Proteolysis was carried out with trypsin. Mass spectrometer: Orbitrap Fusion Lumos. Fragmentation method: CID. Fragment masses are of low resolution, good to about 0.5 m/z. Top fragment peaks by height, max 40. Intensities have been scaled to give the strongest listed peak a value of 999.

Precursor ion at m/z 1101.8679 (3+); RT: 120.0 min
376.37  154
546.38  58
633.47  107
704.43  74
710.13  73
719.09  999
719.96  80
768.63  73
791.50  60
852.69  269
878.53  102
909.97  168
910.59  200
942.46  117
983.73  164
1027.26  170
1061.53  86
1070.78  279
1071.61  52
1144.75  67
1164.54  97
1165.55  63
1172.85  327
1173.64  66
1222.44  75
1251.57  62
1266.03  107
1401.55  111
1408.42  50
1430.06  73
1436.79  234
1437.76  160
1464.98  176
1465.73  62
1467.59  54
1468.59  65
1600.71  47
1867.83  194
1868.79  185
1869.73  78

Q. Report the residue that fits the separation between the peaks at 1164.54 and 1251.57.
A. It works out to 87.03, which fits serine (S) (residue mass 87.03).

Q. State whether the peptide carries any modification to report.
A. Yes. Modification(s): acetylation on the N-terminus, carbamidomethylation on C23 and a TMT 6/10/11-plex tag on K32.

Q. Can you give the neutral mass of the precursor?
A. 3302.582 Da = 3 × (m/z − 1.00728).

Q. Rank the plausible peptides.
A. [Acetyl]-ASASSGPSSSVGFSSFDPAVPSC[Carbamidomethyl]TLSSASGIK[TMT6plex]
Probability correct: 0.99

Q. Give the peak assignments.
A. 376.37 is y(1)+ | 546.38 is y(3)+ | 633.47 is y(4)+ | 704.43 is y(5)+ | 719.09 is y(12)++ | 768.63 is y(13)++ | 791.50 is y(6)+ | 852.69 is y(15)++ | 878.53 is y(7)+ | 909.97 is y(16)++ | 942.46 is b(11)-H2O+ | 983.73 is y(17)++ | 1027.26 is y(18)++ | 1061.53 is y(19)-H2O++ | 1070.78 is y(19)++ | 1164.54 is b(13)+ | 1165.55 is b(13)+ M+1 | 1172.85 is y(21)++ | 1222.44 is y(22)++ | 1251.57 is b(14)+ | 1266.03 is y(23)++ | 1401.55 is y(26)++ | 1408.42 is b(30)++ | 1430.06 is y(27)++ | 1436.79 is y(12)+ | 1437.76 is y(12)+ M+1 | 1464.98 is b(31)++ or y(28)-NH3++ | 1467.59 is b(16)-H2O+ | 1600.71 is b(17)+ | 1867.83 is b(20)+ | 1868.79 is b(20)+ M+1

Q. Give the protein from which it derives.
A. Isoform 2 of Phosphatidylinositol 4-phosphate 5-kinase type-1 alpha (PIP5K1A, Q99755-2), residues 2 to 33.

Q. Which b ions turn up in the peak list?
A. b13, b14, b17, b20 and b30.